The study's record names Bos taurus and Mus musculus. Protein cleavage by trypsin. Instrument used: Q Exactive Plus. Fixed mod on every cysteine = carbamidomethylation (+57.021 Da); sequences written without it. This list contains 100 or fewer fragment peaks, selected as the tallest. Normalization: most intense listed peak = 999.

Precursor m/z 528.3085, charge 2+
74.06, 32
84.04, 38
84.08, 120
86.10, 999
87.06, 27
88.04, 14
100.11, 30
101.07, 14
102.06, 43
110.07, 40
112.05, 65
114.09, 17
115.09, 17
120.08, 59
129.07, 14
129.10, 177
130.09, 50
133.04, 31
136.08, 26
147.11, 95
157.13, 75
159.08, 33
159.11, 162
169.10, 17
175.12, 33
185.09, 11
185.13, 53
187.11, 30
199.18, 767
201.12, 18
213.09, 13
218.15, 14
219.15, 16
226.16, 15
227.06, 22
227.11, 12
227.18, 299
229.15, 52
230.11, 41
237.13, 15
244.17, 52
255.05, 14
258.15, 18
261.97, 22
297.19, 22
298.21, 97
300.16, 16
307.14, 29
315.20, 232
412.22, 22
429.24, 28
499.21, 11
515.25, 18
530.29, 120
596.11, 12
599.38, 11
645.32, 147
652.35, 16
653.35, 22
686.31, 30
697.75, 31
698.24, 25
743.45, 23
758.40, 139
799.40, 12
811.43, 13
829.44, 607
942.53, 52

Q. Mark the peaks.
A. 147.11 y1 +K; 758.40 y6; 829.44 y7 +A; 942.53 y8 +L; 227.18 b2 +LL; 298.21 b3 +A; 129.10 y1-H2O; 130.09 y1-NH3; 258.15 y2-H2O; 811.43 y7-H2O; 199.18 a2; 157.13 int. LA-CO; 185.13 int. LA; 84.04 immonium E-H2O; 84.08 immonium K-NH3; 86.10 immonium L/I; 101.07 immonium Q; 102.06 immonium E

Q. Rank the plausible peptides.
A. LLAQPEKEK
Estimated confidence: high, 98%
Not ruled out: nothing close

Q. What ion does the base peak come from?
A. Identity of m/z 86.10: immonium L/I - the immonium ion of leucine or isoleucine.

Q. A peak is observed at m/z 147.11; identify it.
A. The signal at m/z 147.11 corresponds to y1, namely the last residue (K), charge 1+.